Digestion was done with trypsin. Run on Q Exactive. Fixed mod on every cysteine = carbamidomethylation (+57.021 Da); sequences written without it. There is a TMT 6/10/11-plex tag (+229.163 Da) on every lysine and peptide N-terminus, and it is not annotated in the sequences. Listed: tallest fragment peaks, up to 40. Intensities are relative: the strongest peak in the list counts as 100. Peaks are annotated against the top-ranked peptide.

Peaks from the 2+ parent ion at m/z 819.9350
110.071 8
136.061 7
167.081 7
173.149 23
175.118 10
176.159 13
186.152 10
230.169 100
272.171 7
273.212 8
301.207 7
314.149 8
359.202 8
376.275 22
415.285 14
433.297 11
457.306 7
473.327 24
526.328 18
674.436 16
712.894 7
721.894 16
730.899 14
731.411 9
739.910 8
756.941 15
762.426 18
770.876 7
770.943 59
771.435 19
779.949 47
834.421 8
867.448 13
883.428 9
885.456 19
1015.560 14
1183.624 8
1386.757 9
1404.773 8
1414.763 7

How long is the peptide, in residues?
Peptide length = 10 residues.

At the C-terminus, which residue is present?
Lysine [K].

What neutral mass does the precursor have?
1637.855 Da, which is the difference m/z − 1.00728 multiplied by 2.

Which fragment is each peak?
y1 +K at 376.275, y2 +G at 433.297, y4 +QL at 674.436, y7 +PED at 1015.560, b1 +A at 301.207, b2 +R at 457.306, y2-18 at 415.285, b3-98 at 526.328, b6-98 at 867.448, a1 at 273.212, precursor-98(2+) at 770.943, tag ion at 230.169

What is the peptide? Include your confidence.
{"ARS(+79.97)PEDQLGK": "99%"}

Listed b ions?
b1 and b2.

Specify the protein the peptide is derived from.
Protein TASOR (TASOR, Q9UK61), residues 925 to 934.